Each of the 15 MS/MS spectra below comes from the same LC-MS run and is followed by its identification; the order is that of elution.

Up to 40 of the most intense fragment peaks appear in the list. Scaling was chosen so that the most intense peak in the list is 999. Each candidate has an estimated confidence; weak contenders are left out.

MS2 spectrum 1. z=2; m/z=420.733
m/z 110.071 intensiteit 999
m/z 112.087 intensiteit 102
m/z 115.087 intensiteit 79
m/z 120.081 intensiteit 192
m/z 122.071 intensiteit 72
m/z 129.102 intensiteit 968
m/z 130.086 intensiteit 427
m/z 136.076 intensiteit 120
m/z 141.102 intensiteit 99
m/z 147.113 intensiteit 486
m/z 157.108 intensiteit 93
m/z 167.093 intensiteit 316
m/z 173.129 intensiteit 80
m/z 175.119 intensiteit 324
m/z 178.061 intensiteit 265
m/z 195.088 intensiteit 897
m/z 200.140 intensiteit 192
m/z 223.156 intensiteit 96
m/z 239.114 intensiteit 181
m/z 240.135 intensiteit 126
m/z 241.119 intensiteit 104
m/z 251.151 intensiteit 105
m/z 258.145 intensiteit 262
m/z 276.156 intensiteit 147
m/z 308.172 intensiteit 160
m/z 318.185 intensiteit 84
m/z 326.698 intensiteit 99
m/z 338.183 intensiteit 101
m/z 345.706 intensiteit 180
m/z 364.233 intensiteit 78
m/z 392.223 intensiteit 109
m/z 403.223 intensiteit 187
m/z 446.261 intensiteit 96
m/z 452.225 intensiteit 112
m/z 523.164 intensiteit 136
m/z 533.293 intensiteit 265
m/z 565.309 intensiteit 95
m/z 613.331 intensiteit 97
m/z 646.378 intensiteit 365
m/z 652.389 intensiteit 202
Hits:
* GHISGIEK (0.99)
Elemental formula: C36H61N11O12
Matched intensity: 66%
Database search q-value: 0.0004
Residues the ladder does not order: none
Ion assignments:
mz,ion
147.113,y1
276.156,y2
446.261,y4
533.293,y5
646.378,y6
392.223,y7++
195.088,b2
308.172,b3
452.225,b5
565.309,b6
129.102,y1-H2O
130.086,y1-NH3
258.145,y2-H2O
167.093,a2
223.156,int HI-CO
251.151,int HI
338.183,int HIS
110.071,H immonium

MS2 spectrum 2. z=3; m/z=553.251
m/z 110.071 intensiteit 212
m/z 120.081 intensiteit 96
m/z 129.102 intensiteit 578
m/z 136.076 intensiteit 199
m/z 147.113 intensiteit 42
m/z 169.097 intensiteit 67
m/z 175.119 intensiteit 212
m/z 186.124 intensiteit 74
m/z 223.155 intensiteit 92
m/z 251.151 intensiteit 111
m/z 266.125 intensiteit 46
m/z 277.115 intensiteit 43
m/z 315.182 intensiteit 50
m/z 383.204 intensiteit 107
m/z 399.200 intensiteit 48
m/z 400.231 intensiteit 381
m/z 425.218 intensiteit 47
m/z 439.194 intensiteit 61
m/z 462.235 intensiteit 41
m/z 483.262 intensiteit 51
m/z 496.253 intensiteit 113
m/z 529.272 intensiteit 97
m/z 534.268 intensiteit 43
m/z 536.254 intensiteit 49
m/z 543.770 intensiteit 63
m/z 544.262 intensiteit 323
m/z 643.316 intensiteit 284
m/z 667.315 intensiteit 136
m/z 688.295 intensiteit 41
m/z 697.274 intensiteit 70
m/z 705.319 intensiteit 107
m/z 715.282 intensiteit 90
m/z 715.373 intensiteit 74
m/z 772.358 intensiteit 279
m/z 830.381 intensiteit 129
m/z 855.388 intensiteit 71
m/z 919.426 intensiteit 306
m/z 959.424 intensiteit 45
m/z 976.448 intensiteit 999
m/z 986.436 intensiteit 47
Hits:
* HQAM[+15.9949]SGSLYGNPHDK (0.99)
Elemental formula: C69H104N22O24S
Matched intensity: 35%
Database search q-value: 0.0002
Residues the ladder does not order: H1-Q2, A3-S5, G6-S7, G10-N11, H13-D14
Ion assignments:
mz,ion
147.113,y1
399.200,y3
496.253,y4
667.315,y6
830.381,y7
544.262,y10++
266.125,b2
715.282,b7
129.102,y1-H2O
688.295,y13-NH3++
277.115,b5-H2O++
697.274,b7-H2O
110.071,H immonium
136.076,Y immonium

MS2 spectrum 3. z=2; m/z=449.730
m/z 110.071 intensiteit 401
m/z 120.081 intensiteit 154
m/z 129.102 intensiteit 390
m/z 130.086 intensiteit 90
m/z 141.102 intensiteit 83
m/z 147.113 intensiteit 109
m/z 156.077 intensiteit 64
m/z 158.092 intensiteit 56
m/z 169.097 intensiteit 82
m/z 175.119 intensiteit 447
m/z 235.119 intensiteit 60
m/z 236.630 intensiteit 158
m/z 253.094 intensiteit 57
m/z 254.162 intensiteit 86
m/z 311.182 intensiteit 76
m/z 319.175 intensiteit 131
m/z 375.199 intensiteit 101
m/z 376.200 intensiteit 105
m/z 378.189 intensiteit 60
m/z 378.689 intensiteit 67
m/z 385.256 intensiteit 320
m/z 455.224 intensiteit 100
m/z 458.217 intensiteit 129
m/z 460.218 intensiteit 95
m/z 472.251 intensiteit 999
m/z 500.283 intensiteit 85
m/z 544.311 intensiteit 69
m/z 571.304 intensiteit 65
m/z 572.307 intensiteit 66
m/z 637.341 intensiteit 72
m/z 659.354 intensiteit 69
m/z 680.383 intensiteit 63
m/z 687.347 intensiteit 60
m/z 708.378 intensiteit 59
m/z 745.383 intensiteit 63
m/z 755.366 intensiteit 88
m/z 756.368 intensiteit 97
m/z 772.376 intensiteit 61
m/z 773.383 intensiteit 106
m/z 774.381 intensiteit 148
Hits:
* FNHDPLR (0.99)
Elemental formula: C40H59N13O11
Matched intensity: 32%
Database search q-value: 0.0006
Protein: SsrA-binding protein (smpB, A0A857DML6)
Protein positions: 73-79
Residues the ladder does not order: P5-L6
Ion assignments:
mz,ion
175.119,y1
385.256,y3
500.283,y4
637.341,y5
319.175,y5++
376.200,y6++
158.092,y1-NH3
110.071,H immonium
120.081,F immonium
Likely co-fragmented peptide: RPGM[+15.9949]INSVPAER, charge 3, m/z 448.23; its peaks: b2 254.162, b3 311.182, y3 375.199, b4 458.217, y4 472.251, b5 571.304, b7 772.376

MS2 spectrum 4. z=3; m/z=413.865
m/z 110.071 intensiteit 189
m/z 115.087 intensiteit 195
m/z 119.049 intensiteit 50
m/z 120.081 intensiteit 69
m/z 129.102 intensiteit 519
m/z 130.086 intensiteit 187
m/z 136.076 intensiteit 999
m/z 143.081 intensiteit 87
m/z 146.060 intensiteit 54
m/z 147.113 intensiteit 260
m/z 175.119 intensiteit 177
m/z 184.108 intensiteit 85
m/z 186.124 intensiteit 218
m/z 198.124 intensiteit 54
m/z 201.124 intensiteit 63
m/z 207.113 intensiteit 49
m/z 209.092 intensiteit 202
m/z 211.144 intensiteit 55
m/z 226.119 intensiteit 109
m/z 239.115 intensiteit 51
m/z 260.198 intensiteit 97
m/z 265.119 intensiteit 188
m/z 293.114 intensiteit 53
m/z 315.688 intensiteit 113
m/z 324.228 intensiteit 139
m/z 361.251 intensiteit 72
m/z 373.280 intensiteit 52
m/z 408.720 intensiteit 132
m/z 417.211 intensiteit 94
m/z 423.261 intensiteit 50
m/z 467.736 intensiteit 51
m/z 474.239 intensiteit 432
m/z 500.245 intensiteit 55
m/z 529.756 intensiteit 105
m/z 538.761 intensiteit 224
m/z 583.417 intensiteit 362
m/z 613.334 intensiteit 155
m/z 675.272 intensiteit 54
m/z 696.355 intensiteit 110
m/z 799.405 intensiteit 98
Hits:
* YEMGEGIERR (0.99)
Elemental formula: C51H82N16O18S
Matched intensity: 40%
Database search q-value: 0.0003
Residues the ladder does not order: G4-E5, G6-R9
Ion assignments:
mz,ion
175.119,y1
315.688,y5++
408.720,y7++
474.239,y8++
538.761,y9++
293.114,b2
799.405,y7-NH3
529.756,y9-H2O++
265.119,a2
136.076,Y immonium

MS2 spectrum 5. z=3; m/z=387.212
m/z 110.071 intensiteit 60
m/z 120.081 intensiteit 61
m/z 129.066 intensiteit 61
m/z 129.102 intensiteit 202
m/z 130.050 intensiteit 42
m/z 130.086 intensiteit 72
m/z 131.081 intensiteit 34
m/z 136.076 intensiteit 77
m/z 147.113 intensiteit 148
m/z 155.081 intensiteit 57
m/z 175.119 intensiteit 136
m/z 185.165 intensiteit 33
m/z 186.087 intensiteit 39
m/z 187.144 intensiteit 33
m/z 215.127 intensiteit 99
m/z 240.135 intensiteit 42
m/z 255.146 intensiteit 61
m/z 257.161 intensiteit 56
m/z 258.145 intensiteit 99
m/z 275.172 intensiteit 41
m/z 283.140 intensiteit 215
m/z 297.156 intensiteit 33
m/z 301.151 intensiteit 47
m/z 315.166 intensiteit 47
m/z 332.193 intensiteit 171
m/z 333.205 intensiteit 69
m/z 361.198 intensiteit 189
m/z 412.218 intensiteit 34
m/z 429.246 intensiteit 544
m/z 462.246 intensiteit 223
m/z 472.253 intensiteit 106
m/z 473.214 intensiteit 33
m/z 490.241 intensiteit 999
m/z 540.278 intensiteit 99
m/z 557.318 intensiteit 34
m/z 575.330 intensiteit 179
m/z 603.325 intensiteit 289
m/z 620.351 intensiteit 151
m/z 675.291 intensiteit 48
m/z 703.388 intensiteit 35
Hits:
* RGFELQPGQK (0.99)
Elemental formula: C51H82N16O15
Matched intensity: 79%
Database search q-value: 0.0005
Residues the ladder does not order: R1-F3
Ion assignments:
mz,ion
147.113,y1
275.172,y2
332.193,y3
429.246,y4
215.127,y4++
361.198,b3
490.241,b4
603.325,b5
129.102,y1-H2O
130.086,y1-NH3
257.161,y2-H2O
258.145,y2-NH3
315.166,y3-NH3
412.218,y4-NH3
540.278,y5-NH3
473.214,b4-NH3
333.205,a3
462.246,a4
575.330,a5
155.081,int PG
186.087,int GQ
283.140,int QPG
120.081,F immonium

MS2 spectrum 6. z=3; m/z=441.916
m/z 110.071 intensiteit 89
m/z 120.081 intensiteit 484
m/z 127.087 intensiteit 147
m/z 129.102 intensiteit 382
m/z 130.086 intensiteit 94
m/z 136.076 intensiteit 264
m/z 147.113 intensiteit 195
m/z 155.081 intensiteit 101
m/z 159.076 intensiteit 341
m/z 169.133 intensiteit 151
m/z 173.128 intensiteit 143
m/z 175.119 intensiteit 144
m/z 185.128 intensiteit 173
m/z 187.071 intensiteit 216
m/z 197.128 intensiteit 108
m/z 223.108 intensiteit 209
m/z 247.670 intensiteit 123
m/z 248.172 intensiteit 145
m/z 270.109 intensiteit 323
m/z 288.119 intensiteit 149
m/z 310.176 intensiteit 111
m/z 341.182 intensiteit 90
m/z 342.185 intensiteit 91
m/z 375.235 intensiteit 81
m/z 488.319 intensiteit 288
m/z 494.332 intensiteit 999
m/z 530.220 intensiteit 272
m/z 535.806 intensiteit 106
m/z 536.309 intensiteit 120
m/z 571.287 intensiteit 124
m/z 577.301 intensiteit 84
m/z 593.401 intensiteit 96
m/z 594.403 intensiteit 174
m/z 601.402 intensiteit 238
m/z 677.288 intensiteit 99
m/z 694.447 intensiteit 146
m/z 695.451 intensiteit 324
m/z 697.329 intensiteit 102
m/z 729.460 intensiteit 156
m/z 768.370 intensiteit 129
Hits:
* IKPVSEVNFYK (0.90)
Elemental formula: C63H98N14O17
Matched intensity: 21%
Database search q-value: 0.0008
Residues the ladder does not order: I1-V7, N8-F9
Ion assignments:
mz,ion
147.113,y1
310.176,y2
571.287,y4
129.102,y1-H2O
130.086,y1-NH3
120.081,F immonium
136.076,Y immonium

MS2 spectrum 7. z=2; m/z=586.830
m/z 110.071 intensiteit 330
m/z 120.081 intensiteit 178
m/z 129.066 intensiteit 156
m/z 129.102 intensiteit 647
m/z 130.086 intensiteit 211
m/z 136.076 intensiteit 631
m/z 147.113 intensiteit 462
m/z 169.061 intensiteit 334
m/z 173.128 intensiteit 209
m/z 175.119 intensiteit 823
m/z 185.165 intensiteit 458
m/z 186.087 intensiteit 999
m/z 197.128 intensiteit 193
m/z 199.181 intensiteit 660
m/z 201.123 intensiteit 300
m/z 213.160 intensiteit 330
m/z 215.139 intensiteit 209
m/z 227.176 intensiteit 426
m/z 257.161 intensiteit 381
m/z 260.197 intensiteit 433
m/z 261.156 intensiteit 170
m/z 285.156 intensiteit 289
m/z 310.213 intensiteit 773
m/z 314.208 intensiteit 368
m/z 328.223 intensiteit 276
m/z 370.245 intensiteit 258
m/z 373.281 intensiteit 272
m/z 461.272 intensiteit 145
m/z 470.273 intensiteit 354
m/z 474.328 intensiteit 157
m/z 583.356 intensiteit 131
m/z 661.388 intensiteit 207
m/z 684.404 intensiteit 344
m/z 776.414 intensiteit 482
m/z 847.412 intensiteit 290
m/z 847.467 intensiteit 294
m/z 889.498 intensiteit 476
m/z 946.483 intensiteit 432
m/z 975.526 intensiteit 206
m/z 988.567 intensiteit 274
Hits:
* LLVGSAEQDLK (0.90)
Elemental formula: C51H89N13O18
Matched intensity: 24%
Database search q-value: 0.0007
Residues the ladder does not order: G4-D9
Ion assignments:
mz,ion
147.113,y1
260.197,y2
847.412,y8
946.483,y9
227.176,b2
129.102,y1-H2O
130.086,y1-NH3
199.181,a2

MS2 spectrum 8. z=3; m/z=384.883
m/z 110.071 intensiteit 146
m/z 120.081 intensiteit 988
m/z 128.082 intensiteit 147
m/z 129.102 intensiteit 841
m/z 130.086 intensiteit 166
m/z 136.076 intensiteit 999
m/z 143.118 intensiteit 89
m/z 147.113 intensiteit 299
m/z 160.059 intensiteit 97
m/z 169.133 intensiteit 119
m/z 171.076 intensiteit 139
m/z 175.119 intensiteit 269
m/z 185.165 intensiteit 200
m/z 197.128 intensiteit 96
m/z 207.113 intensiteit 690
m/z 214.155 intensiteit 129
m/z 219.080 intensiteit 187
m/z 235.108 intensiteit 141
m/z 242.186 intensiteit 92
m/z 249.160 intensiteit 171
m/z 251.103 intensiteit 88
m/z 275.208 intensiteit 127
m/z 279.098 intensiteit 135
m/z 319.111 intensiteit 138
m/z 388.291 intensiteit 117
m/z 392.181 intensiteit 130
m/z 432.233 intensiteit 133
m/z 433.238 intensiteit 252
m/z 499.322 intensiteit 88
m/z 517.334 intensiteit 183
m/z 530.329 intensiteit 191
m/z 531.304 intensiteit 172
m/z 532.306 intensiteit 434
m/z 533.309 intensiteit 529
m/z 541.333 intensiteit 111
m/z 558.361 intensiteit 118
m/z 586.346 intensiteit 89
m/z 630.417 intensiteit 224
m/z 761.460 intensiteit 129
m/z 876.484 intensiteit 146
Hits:
* LYDMIELKK (0.99)
Elemental formula: C53H89N11O15S
Matched intensity: 38%
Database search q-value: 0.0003
Residues the ladder does not order: L1-Y2
Ion assignments:
mz,ion
147.113,y1
275.208,y2
388.291,y3
517.334,y4
630.417,y5
761.460,y6
876.484,y7
392.181,b3
129.102,y1-H2O
130.086,y1-NH3
499.322,y4-H2O
249.160,a2
136.076,Y immonium

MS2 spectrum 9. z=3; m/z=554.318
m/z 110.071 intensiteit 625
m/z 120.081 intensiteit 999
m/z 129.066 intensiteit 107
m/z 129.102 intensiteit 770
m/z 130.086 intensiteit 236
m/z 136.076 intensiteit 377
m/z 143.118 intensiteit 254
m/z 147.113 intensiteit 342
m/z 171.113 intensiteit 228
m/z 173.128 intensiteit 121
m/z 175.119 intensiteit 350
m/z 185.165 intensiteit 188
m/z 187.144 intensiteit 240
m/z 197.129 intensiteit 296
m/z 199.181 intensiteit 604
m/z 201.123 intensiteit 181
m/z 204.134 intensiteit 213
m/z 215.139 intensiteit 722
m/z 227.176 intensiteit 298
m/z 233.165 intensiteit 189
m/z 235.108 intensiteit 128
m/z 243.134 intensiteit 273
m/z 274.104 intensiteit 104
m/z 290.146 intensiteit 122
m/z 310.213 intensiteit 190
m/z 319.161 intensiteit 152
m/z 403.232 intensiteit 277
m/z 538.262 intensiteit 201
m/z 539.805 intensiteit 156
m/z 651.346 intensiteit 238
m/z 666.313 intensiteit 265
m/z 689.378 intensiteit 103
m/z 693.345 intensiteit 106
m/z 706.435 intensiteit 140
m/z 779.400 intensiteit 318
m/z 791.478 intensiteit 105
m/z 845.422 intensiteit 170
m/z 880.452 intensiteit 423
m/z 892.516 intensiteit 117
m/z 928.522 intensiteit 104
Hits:
* IGILDAPHLQGSQIAK (0.90)
Elemental formula: C74H125N21O22
Matched intensity: 26%
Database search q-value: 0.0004
Residues the ladder does not order: I1-G2, L4-A6, P7-A15
Ion assignments:
mz,ion
147.113,y1
539.805,y10++
689.378,y13++
171.113,b2
129.102,y1-H2O
130.086,y1-NH3
201.123,y2-NH3
143.118,a2
110.071,H immonium

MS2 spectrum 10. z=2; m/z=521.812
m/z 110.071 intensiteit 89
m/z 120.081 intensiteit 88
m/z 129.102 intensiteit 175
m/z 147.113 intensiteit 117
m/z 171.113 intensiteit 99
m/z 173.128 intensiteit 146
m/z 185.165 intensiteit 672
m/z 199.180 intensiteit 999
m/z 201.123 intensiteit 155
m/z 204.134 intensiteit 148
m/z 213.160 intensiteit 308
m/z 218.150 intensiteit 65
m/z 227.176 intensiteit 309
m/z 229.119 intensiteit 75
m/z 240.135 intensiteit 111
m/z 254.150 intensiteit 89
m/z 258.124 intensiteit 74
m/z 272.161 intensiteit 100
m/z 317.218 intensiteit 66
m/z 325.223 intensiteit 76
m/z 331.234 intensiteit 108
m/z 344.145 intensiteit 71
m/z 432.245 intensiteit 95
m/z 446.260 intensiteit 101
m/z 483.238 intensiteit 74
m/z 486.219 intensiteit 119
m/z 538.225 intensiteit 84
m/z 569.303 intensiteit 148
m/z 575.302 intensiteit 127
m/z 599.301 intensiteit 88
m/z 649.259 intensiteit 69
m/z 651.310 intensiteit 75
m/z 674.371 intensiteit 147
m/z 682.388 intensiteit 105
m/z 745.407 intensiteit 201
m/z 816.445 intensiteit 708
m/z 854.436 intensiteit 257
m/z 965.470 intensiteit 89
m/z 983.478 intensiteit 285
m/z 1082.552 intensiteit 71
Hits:
* LIAAVEDLAK (0.99)
Elemental formula: C47H83N11O15
Matched intensity: 49%
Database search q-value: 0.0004
Residues the ladder does not order: none
Ion assignments:
mz,ion
147.113,y1
218.150,y2
331.234,y3
446.260,y4
575.302,y5
674.371,y6
745.407,y7
816.445,y8
227.176,b2
129.102,y1-H2O
201.123,y2-NH3
199.180,a2
171.113,int AV
229.119,int VE
344.145,int VED
Likely co-fragmented peptide: IVLGTVEGDIHDIGK, charge 3, m/z 522.62; its peaks: y2 204.134, b2 213.160, y3 317.218, y4 432.245, y5 569.303, y6 682.388, y8 854.436, y9 983.478, y10 1082.552

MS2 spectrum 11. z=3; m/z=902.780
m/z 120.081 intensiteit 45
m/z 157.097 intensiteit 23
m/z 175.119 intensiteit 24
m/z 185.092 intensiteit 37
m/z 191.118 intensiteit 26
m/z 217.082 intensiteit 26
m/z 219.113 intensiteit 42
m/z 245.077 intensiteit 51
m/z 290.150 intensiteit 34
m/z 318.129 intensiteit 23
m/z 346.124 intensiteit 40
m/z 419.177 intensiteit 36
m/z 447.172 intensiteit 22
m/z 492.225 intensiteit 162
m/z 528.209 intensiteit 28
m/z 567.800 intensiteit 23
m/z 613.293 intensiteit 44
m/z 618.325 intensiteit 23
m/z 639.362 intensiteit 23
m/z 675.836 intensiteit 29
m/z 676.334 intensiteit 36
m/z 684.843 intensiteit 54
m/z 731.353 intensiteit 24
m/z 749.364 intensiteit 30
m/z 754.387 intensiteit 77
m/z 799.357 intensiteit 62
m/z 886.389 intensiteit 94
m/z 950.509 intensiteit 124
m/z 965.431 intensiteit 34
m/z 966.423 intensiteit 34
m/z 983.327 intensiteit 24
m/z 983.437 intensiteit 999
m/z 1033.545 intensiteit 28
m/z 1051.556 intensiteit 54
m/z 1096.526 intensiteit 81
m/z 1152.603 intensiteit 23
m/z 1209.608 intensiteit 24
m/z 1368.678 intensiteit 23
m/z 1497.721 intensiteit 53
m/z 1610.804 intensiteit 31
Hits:
* FAAVIHDPVTTTDELIPSGETSSYR (0.99)
Elemental formula: C119H184N30O42
Matched intensity: 97%
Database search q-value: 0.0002
Residues the ladder does not order: F1-A2, V4-H6, P8-V9, T12-D13, G19-E20, T21-Y24
Ion assignments:
mz,ion
175.119,y1
613.293,y5
799.357,y7
886.389,y8
983.437,y9
492.225,y9++
1096.526,y10
1209.608,y11
219.113,b2
290.150,b3
639.362,b6
754.387,b7
950.509,b9
1051.556,b10
1152.603,b11
1368.678,b13
684.843,b13++
1497.721,b14
749.364,b14++
1610.804,b15
965.431,y9-H2O
966.423,y9-NH3
1033.545,b10-H2O
567.800,b11-H2O++
618.325,b12-H2O++
675.836,b13-H2O++
191.118,a2
157.097,int PS-CO
185.092,int PS
217.082,int TD
245.077,int DE
318.129,int TTD
346.124,int TDE
419.177,int TTTD
447.172,int TTDE
120.081,F immonium
676.334,b13-H2O++ M+1

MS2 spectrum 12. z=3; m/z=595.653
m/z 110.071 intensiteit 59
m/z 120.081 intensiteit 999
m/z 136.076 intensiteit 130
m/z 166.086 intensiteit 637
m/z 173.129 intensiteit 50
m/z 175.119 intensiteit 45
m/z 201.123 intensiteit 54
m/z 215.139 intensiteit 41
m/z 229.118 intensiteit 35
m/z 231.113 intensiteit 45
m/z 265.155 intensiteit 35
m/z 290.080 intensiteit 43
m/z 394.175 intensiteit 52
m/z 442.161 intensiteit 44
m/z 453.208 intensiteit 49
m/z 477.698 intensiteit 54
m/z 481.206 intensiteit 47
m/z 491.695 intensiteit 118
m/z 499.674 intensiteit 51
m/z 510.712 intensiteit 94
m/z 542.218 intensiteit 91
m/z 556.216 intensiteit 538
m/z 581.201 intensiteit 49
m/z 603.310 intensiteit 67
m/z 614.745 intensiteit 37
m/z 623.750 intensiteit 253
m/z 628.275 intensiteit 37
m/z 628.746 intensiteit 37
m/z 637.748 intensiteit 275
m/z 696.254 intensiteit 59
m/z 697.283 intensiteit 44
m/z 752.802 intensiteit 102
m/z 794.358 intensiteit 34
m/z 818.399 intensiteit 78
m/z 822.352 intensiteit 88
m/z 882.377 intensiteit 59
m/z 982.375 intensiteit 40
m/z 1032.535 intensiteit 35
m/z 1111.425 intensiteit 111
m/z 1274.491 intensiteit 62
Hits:
* GGITVDPLTLSQGELER (0.90)
Elemental formula: C76H129N21O28
Matched intensity: 5%
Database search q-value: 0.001
Residues the ladder does not order: G1-L8, T9-L10, S11-Q12, G13-E16
Ion assignments:
mz,ion
175.119,y1
603.310,y5
818.399,y7
1032.535,y9

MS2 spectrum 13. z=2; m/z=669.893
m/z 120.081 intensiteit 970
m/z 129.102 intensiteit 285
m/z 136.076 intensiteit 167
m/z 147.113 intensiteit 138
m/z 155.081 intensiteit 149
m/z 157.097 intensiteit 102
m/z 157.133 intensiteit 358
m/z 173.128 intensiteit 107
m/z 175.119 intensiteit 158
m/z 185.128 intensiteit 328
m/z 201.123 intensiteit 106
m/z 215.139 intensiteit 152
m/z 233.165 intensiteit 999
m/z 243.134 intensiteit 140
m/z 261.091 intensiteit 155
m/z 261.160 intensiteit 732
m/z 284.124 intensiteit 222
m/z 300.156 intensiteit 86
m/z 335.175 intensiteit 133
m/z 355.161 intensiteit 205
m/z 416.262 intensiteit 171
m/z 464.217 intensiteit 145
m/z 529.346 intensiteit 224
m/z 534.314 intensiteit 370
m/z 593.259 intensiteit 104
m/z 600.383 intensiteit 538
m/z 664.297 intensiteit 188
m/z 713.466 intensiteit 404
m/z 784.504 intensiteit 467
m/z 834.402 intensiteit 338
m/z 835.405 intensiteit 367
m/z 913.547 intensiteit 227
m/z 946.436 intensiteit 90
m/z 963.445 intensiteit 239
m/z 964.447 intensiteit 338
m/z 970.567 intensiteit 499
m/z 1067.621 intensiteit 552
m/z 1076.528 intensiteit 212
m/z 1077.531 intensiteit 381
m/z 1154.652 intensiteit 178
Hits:
* ALSPGEALAIIQR (0.99)
Elemental formula: C59H103N17O18
Matched intensity: 42%
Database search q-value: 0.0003
Residues the ladder does not order: A1-L2, I11-Q12
Ion assignments:
mz,ion
175.119,y1
416.262,y3
529.346,y4
600.383,y5
713.466,y6
784.504,y7
913.547,y8
970.567,y9
1067.621,y10
534.314,y10++
1154.652,y11
185.128,b2
157.133,a2
284.124,int PGE
355.161,int PGEA
Likely co-fragmented peptide: LFLEGLAEEGMK, charge 2, m/z 668.85; its peaks: y1 147.113, b2 261.160, y3 335.175, y4 464.217, y5 593.259, y6 664.297, y8 834.402, y9 963.445, y10 1076.528

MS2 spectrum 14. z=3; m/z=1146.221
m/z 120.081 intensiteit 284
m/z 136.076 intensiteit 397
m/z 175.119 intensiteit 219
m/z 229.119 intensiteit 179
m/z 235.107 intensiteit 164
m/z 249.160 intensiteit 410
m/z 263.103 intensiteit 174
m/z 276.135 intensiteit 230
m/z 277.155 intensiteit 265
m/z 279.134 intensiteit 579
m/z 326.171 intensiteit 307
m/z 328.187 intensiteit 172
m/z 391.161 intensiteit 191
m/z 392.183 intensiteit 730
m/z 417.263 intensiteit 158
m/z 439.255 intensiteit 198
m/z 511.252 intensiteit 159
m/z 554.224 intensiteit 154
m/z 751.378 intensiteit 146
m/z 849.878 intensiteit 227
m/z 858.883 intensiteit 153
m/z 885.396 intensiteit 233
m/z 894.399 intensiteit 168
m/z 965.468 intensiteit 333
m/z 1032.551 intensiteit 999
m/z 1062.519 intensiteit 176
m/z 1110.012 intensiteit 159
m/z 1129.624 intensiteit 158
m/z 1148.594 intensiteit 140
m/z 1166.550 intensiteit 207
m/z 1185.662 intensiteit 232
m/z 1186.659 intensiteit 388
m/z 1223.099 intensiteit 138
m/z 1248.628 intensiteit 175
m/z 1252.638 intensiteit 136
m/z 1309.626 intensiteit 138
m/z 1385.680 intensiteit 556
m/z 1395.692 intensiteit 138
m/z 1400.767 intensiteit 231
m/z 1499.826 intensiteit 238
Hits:
* IYDFQPDLIINSAGQDNHFTDPLASMSVTAR (0.90)
Elemental formula: C151H230N40O50S
Matched intensity: 62%
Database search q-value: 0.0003
Residues the ladder does not order: I1-Y2, F4-Q5, P6-L8, N11-H18, T20-D21, P22-A24, S25-A30
Ion assignments:
mz,ion
175.119,y1
751.378,y7
1032.551,y10
1248.628,y12
1395.692,y13
1110.012,y21++
1166.550,y22++
1223.099,y23++
1385.680,y26++
277.155,b2
392.183,b3
249.160,a2
229.119,int DL
235.107,int DF-CO
263.103,int DF
276.135,int FQ
326.171,int PDL
391.161,int DFQ
439.255,int PDLI
554.224,int YDFQ
120.081,F immonium
136.076,Y immonium

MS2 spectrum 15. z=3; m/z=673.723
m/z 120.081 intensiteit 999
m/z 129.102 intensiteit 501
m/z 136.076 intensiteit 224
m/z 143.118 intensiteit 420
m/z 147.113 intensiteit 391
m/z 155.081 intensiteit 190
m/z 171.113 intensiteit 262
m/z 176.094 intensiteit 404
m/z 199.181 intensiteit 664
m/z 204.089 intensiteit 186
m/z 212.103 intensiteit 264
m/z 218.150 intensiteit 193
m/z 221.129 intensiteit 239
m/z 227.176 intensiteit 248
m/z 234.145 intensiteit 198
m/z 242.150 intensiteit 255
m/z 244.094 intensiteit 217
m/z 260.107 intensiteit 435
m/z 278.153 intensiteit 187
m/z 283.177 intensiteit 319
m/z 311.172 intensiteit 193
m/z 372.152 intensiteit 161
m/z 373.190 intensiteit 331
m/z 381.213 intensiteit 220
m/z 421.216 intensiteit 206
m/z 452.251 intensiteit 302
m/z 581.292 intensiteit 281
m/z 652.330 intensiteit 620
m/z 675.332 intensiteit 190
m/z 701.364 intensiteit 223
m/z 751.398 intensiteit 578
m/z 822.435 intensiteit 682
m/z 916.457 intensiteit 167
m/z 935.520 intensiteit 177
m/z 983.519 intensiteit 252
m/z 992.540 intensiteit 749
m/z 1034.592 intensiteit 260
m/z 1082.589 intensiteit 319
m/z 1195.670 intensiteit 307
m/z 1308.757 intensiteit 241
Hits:
* ILDQAGIILVDFKLEFGK (0.90)
Elemental formula: C96H155N21O26
Matched intensity: 37%
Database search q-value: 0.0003
Residues the ladder does not order: D3-I7, D11-G17
Ion assignments:
mz,ion
147.113,y1
983.519,y8
1082.589,y9
1195.670,y10
1308.757,y11
227.176,b2
129.102,y1-H2O
452.251,b4-H2O
581.292,b6-NH3
199.181,a2
242.150,int AGI
372.152,int DQAG
120.081,F immonium
Likely co-fragmented peptide: VC[+57.0215]IVTGAASGIGLAVAEAFSK, charge 3, m/z 674.36; its peaks: y2 234.145, b2 260.107, b3 373.190, y3 381.213, y6 652.330, b7 701.364, y7 751.398, y8 822.435, b10 916.457, y9 935.520, y10 992.540

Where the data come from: Protease: trypsin. Instrument used: Orbitrap Exploris 480. Fragmentation used: HCD.